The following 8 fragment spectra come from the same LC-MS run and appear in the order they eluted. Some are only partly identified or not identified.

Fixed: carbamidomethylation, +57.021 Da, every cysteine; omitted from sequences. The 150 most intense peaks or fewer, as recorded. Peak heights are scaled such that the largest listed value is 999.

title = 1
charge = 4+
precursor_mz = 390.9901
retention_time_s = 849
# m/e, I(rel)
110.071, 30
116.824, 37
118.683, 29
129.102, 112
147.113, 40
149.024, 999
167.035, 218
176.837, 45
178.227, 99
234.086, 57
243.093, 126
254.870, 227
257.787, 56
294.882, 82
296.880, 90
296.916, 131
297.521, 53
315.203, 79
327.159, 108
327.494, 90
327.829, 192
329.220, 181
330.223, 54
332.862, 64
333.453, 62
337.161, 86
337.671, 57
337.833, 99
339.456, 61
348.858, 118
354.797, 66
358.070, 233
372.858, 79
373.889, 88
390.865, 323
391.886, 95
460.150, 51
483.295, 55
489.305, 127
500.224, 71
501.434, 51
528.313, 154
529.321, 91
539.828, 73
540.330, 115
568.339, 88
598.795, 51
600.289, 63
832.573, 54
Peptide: not identified

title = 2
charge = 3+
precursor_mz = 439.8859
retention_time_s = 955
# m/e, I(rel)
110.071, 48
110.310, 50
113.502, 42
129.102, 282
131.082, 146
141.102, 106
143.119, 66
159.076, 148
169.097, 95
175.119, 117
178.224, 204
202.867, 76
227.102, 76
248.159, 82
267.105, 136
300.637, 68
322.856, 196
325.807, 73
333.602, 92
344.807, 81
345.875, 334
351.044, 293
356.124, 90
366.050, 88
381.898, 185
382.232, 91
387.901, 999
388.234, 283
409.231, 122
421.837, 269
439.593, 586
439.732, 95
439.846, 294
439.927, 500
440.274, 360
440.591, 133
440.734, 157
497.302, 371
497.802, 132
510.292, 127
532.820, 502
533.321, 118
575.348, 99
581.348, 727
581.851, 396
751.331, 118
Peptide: no peptide assigned

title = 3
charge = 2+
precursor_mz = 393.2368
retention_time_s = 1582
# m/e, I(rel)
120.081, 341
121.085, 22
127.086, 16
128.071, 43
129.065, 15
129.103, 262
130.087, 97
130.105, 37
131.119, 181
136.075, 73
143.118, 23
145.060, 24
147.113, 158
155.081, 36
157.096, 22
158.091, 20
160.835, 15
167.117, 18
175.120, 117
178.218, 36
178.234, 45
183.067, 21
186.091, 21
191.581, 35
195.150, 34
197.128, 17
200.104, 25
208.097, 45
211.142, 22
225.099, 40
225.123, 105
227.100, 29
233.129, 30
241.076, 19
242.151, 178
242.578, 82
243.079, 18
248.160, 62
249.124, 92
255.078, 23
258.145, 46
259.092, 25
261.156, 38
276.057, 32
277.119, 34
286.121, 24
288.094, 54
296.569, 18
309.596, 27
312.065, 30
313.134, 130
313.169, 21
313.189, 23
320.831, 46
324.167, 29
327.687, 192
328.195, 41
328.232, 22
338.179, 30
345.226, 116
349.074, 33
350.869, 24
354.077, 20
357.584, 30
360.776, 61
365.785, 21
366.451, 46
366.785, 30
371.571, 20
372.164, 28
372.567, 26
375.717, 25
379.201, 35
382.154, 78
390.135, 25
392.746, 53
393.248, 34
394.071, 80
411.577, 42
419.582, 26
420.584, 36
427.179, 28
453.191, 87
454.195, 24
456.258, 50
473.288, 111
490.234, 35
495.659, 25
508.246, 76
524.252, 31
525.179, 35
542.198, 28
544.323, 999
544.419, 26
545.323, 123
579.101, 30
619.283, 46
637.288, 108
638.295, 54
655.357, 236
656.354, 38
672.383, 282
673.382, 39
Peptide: LQAQGIR - moderate, 75%
Fragment ions: y1-NH3 at 158.091, y1 at 175.120, b2-NH3 at 225.123, b2 at 242.151, b3 at 313.189, y3 at 345.226, y4-NH3 at 456.258, y4 at 473.288, y5 at 544.323, y5 iso1 at 545.323, y6-NH3 at 655.357, y6 at 672.383, y6 iso1 at 673.382

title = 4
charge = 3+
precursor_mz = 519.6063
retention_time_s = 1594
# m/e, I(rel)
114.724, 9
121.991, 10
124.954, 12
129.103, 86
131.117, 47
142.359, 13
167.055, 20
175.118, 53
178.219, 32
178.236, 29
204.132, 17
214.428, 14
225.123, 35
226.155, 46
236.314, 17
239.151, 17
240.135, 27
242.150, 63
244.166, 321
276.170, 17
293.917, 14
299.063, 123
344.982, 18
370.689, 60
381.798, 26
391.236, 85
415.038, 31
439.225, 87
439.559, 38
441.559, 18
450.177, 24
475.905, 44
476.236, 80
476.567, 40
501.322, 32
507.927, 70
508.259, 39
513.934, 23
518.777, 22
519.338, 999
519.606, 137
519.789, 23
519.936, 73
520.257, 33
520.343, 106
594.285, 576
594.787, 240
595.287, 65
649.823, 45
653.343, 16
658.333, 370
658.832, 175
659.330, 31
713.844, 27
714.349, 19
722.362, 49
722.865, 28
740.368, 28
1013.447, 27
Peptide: LQKPNAAIRDCDR - strong, 90%
PTMs: only the fixed ones | Bond coverage: 5 of 12 | Organism: Mus musculus
Fragment ions: y1 at 175.118, b2-NH3 at 225.123, internal KP at 226.155, b2 at 242.150, y11 3+ at 439.225, y11 3+ iso1 at 439.559, y3 at 450.177, p-NH3 3+ at 513.934, p 3+ at 519.606, p 3+ iso1 at 519.936, y10 2+ at 594.285, y10 2+ iso1 at 594.787, y10 2+ iso2 at 595.287, y11-NH3 2+ at 649.823, y11 2+ at 658.333, y11 2+ iso1 at 658.832, y11 2+ iso2 at 659.330, y12-NH3 2+ at 713.844, y12-NH3 2+ iso1 at 714.349, y12 2+ at 722.362, y12 2+ iso1 at 722.865

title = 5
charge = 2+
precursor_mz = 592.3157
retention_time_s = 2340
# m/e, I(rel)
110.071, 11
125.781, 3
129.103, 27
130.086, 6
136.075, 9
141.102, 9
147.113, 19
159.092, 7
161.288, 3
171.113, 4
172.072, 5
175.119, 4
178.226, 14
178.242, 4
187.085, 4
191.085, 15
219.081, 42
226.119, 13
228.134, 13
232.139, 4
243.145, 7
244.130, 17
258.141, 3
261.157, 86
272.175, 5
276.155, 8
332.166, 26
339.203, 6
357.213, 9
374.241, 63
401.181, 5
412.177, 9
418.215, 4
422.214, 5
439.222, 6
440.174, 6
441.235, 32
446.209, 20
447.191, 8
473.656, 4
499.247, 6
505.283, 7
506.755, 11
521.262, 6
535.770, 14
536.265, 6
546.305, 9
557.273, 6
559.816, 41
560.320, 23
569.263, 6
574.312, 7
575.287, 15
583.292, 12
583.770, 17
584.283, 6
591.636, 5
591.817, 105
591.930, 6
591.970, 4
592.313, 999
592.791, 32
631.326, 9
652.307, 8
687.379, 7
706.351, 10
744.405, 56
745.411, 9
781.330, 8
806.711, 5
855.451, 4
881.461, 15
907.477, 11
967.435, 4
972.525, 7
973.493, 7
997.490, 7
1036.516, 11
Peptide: unidentified
Seems to contain ions of: M[+15.9949]RDVILYEK [z=2] - y1 at 147.113, y2 at 276.155, y3 at 439.222, b5 at 631.326, b6 at 744.405, b7 at 907.477, b8 at 1036.516

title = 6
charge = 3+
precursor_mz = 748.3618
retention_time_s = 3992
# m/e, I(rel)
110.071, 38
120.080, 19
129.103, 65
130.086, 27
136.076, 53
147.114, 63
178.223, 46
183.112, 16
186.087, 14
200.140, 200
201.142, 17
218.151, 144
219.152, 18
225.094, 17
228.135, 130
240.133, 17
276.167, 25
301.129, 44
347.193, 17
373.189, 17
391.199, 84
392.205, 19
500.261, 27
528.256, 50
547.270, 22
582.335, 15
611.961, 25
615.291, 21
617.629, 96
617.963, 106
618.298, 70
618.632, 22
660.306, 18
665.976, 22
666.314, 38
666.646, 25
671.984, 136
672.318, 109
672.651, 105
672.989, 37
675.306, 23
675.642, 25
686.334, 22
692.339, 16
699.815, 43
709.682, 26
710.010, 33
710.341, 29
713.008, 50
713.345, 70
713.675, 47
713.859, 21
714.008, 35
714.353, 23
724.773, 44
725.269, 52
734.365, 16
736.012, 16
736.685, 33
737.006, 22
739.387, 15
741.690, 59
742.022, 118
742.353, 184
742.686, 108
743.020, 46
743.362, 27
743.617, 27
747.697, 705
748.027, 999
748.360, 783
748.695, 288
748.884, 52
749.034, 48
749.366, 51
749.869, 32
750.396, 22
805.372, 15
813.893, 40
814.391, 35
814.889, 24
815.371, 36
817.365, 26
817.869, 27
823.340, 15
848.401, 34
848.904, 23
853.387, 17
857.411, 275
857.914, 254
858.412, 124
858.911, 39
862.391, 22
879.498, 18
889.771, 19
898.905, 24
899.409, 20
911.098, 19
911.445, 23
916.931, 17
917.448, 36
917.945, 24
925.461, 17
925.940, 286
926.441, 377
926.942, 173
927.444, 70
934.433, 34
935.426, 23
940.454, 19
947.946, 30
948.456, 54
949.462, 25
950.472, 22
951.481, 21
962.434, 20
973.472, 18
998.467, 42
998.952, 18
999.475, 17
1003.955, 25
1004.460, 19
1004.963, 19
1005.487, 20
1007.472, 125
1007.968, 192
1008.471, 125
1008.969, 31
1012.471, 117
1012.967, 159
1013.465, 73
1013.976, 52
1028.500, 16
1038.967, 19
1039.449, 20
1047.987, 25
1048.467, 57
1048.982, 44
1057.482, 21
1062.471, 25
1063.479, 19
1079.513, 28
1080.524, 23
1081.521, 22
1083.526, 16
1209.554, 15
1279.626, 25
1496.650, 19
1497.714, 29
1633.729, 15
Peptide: unassigned

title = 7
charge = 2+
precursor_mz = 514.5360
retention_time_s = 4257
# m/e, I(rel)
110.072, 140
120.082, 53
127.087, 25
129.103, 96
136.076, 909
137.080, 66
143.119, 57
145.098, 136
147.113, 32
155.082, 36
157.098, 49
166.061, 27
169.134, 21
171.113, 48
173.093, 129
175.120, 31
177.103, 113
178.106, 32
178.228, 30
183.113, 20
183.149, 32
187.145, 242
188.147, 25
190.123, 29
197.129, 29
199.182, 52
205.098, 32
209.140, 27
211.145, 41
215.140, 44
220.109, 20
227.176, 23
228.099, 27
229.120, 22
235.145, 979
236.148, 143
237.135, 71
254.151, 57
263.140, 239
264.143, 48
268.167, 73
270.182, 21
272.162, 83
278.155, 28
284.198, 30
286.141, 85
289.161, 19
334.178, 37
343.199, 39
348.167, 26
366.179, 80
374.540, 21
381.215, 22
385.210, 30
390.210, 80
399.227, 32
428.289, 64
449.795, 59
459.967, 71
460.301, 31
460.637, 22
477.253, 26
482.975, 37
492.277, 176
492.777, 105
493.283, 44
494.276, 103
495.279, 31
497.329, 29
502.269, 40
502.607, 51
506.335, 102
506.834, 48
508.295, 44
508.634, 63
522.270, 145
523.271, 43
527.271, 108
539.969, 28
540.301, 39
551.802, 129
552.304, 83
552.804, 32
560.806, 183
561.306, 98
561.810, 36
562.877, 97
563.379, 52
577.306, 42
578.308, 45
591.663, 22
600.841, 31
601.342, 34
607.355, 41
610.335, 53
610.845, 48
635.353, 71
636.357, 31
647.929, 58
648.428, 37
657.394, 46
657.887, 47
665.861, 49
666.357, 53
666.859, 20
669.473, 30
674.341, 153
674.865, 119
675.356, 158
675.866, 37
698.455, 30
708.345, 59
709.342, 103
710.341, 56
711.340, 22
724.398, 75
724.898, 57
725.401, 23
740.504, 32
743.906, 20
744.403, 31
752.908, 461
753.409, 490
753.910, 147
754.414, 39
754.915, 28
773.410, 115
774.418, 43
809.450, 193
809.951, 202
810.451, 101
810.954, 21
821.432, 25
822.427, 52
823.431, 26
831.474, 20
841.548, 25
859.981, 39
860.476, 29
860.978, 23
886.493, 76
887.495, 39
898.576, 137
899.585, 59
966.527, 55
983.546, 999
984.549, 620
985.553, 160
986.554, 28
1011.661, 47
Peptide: no peptide assigned
Seems to contain ions of: YVATLGVEVHPLVFHTNR [z=4] - y1 at 175.120, b2 at 263.140, y2 at 289.161, b3 at 334.178, y3 at 390.210, y4 at 527.271, y5 at 674.341, y6 at 773.410, y7 at 886.493, y8 at 983.546

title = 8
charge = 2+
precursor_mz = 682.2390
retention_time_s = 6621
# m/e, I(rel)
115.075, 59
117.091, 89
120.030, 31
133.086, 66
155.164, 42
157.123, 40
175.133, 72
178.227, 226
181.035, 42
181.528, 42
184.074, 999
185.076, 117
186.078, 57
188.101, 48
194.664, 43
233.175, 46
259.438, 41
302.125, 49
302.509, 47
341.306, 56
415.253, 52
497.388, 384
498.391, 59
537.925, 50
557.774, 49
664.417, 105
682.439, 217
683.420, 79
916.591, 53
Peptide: no peptide assigned

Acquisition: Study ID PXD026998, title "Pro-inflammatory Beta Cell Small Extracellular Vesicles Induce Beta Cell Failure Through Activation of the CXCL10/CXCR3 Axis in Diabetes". Taxon: Mus musculus. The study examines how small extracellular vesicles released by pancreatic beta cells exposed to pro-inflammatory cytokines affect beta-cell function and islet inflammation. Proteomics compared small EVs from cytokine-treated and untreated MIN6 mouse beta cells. Sample details: strain: MIN6; material: small extracellular vesicles from beta cells; treatment: pro-inflammatory cytokines. The digesting enzyme was trypsin. How were the spectra acquired? On Orbitrap Fusion Lumos, using HCD.